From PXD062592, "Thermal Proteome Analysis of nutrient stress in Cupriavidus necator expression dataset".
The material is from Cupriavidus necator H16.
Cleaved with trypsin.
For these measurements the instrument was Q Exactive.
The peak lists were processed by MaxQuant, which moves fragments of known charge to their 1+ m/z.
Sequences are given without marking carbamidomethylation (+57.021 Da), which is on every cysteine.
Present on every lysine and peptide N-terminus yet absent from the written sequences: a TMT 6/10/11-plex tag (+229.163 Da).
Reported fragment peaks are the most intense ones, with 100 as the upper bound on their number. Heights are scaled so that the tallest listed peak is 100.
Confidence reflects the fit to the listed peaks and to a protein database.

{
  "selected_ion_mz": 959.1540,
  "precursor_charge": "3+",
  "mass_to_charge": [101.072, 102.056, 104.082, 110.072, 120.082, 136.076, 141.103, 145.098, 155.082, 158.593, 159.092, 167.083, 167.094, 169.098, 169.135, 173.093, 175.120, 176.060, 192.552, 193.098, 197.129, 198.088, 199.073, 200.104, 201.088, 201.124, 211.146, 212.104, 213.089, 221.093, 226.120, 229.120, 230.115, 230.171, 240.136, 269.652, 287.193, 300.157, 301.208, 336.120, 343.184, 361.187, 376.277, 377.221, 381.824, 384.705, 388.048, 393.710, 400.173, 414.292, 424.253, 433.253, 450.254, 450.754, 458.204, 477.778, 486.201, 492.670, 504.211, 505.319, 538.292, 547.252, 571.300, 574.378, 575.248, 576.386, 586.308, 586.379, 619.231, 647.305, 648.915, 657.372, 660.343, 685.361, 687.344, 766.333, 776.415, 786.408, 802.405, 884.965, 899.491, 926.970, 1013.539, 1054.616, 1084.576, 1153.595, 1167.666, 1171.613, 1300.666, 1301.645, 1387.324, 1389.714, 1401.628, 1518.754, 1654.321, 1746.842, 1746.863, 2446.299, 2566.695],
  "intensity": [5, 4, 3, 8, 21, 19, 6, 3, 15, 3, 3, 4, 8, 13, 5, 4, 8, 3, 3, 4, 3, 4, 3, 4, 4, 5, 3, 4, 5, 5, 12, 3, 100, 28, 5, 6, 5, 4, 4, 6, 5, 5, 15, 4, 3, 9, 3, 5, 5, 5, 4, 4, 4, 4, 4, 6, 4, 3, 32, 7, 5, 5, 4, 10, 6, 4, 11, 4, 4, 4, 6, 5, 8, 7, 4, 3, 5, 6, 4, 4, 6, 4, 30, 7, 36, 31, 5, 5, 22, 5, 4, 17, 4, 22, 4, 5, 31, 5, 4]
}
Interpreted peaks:
102.056 → Imm-E
110.072 → Imm-H
120.082 → Imm-F
136.076 → Imm-Y
141.103 → int. PA-28
155.082 → int. PG
169.098 → int. PA
173.093 → int. AE-28
193.098 → int. GY-28
201.088 → int. AE
201.124 → int. ID-28
211.146 → int. IP
212.104 → y3-18
213.089 → int. DP
221.093 → int. GY
226.120 → int. PAG
229.120 → int. ID
230.115 → y3
230.171 → intact tag
269.652 → b3^2
287.193 → b1
300.157 → int. DAL
336.120 → int. GYD
343.184 → b4^2
384.705 → b5-18^2
393.710 → b5^2
424.253 → b2
450.254 → b6^2
450.754 → b6^2 iso1
504.211 → int. PAGYD
538.292 → b3
575.248 → int. PAGYDA
586.308 → b9^2
657.372 → a4
685.361 → b4
786.408 → b5
899.491 → b6
1013.539 → b7
1084.576 → b8
1153.595 → b9-18
1171.613 → b9
1300.666 → b10-18
1301.645 → b10-17
1389.714 → b11
1518.754 → b12
1746.863 → b14
Sequences that fit:
#1 GHNFTLNASFAEIDPAGYDALVIPGG (99%)
Modified residues: only the fixed ones
Molecular formula: C128[13C]4H196N31[15N]O40
Calculated monoisotopic mass: 2874.4391 Da
Precursor error: +0.4 ppm
Intensity explained: 70%
Bonds covered: 13 of 25
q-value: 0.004
From protein: DJ-1/PfpI family protein (thiJ, Q0KEM7)
Species: Cupriavidus necator
Neutral mass: 2874.440 Da
Order not shown by the fragments: F10-A11, I13-D14, P15-I23, P24-G26